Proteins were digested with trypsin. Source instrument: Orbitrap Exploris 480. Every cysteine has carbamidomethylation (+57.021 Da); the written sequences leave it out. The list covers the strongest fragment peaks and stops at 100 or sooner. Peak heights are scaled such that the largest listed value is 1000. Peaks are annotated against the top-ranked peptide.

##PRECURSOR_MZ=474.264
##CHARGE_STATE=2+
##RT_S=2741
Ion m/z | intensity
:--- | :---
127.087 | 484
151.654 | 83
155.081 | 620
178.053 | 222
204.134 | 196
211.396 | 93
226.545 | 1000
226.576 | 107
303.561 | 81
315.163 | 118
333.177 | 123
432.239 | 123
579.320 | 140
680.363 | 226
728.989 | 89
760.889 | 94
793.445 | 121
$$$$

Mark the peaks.
204.134: y2 +GK
333.177: y3 +E
432.239: y4 +V
579.320: y5 +F
680.363: y6 +T
793.445: y7 +I
155.081: b2 +GP
315.163: y3-H2O
127.087: a2

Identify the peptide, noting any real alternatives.
GPITFVEGK - 0.99

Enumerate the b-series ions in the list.
b2.

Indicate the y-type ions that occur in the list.
y2, y3, y4, y5, y6 and y7.

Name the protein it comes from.
3-hydroxyacyl-[acyl-carrier-protein] dehydratase (SAMN02745226_00607, A0A1M7S7L7), residues 116 to 124.